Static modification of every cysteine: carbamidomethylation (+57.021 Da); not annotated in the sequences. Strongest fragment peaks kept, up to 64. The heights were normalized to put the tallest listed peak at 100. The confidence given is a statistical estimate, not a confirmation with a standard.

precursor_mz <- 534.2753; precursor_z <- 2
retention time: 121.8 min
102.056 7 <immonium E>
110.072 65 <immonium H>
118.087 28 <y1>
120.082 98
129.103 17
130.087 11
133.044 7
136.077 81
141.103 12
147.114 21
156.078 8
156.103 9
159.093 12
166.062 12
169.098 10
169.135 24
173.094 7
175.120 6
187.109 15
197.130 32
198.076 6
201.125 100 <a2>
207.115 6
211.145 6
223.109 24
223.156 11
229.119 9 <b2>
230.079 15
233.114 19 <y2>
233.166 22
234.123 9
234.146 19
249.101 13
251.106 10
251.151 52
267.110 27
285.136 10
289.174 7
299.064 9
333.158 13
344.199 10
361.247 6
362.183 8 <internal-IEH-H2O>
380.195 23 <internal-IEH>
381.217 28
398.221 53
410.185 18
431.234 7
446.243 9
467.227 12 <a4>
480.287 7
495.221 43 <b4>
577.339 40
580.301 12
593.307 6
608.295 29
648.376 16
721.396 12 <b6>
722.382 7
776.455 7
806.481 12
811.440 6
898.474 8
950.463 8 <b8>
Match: DIEHLLNDV
ID confidence: 0.99
Modifications: none
Elemental formula: C46H74N12O17
Error: +6.1 ppm
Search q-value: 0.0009
Protein: Large ribosomal subunit protein mL46 (CAALFM_C500820WA, Q59X93)
Taxon: Candida albicans
Neutral mass: 1066.536 Da

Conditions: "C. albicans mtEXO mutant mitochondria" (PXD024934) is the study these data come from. Sample source (organism): Candida albicans. Recorded for this sample: material: isolated mitochondria; extract: FASP trypsin digest. Proteins were proteolysed with trypsin. Instrument: LTQ Orbitrap Elite; fragmentation: HCD.